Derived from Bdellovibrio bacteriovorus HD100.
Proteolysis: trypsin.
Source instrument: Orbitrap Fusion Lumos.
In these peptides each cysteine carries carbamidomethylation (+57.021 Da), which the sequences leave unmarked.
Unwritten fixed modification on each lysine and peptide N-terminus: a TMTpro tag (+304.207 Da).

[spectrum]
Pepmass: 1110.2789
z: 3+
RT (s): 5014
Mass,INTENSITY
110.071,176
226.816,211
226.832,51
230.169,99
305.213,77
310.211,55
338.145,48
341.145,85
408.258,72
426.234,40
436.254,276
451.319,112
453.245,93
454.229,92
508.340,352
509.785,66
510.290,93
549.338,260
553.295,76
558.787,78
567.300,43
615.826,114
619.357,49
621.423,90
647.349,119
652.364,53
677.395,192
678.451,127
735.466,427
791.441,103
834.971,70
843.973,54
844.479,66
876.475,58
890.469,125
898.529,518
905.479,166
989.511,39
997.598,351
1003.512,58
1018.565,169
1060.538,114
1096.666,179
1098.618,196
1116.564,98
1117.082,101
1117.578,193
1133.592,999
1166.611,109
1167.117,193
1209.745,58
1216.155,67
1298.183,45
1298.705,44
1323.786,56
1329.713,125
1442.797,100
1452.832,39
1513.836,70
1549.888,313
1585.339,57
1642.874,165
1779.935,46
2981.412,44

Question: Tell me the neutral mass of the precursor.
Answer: 3327.815 Da = 3 × (m/z − 1.00728).

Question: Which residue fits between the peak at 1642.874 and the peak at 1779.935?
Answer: Observed 137.061, residue mass 137.059, matched to histidine (H).

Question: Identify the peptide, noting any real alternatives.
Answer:
1. MIQNNLDPVIAEHPENLVVYGGIGK (confidence 0.99)

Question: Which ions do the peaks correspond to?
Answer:
| m/z | ion |
|---|---|
| 451.319 | y1+ |
| 508.340 | y2+ |
| 621.423 | y3+ |
| 678.451 | y4+ |
| 735.466 | y5+ |
| 898.529 | y6+ |
| 997.598 | y7+ |
| 1096.666 | y8+ |
| 1209.745 | y9+ |
| 1323.786 | y10+ |
| 1452.832 | y11+ |
| 1549.888 | y12+ |
| 843.973 | y13++ |
| 1098.618 | y18++ |
| 436.254 | b1+ |
| 549.338 | b2+ |
| 677.395 | b3+ |
| 791.441 | b4+ |
| 905.479 | b5+ |
| 1018.565 | b6+ |
| 1133.592 | b7+ |
| 1329.713 | b9+ |
| 1442.797 | b10+ |
| 1513.836 | b11+ |
| 1642.874 | b12+ |
| 1779.935 | b13+ |
| 890.469 | b13++ |
| 1003.512 | b15++ |
| 1060.538 | b16++ |
| 1117.082 | b17++ |
| 1166.611 | b18++ |
| 1216.155 | b19++ |
| 834.971 | y13-H2O++ |
| 1116.564 | b7-NH3+ |
| 408.258 | a1+ |
| 310.211 | internal PVI |
| 338.145 | internal AEH |
| 341.145 | internal PEN |
| 454.229 | internal PENL |
| 510.290 | internal PVIAE |
| 553.295 | internal PENLV |
| 647.349 | internal PVIAEH |
| 652.364 | internal PENLVV |
| 110.071 | immonium H |
| 305.213 | cleaved tag |
| 844.479 | y13++ M+1 |
| 1117.578 | b17++ M+1 |
| 1167.117 | b18++ M+1 |